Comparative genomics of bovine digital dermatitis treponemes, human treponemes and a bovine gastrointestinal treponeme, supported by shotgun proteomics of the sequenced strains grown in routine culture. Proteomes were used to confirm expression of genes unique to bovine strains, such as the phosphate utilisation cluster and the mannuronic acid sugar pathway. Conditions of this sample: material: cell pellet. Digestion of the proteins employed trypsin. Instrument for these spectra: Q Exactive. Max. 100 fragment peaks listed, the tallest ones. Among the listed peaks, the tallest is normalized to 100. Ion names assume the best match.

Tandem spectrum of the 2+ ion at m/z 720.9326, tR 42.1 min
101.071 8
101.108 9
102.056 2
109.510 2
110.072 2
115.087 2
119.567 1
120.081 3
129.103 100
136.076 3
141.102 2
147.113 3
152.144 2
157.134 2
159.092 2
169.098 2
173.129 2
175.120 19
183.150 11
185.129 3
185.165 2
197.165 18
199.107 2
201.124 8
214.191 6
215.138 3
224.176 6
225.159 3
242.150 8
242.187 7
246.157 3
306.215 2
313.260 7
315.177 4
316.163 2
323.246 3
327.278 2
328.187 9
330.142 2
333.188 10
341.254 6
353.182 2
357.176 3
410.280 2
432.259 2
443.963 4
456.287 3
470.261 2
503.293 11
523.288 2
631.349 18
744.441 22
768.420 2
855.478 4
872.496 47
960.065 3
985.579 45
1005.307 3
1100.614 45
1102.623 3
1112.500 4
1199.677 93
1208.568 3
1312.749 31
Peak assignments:
* 175.120 = y1 +R
* 246.157 = y2 +A
* 333.188 = y3 +S
* 432.259 = y4 +V
* 503.293 = y5 +A
* 631.349 = y6 +Q
* 744.441 = y7 +L
* 872.496 = y8 +Q
* 985.579 = y9 +I
* 1100.614 = y10 +D
* 1199.677 = y11 +V
* 1312.749 = y12 +I
* 242.187 = b2 +KI
* 341.254 = b3 +V
* 456.287 = b4 +D
* 315.177 = y3-H2O
* 316.163 = y3-NH3
* 855.478 = y8-NH3
* 224.176 = b2-H2O
* 225.159 = b2-NH3
* 323.246 = b3-H2O
* 101.108 = a1
* 214.191 = a2
* 313.260 = a3
* 242.150 = int IQ
* 328.187 = int IVD
* 357.176 = int DIQ
* 470.261 = int DIQL
* 101.071 = immonium Q
Likeliest peptide: KIVDIQLQAVSAR (prob. 99%)
PTMs: none
Calculated monoisotopic mass: 1439.8460 Da
Mass error: +3.2 ppm
Matched intensity: 67%
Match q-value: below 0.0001
Protein match: Chaperone protein ClpB (clpB, A0AA87TF51)
Order not shown by the fragments: none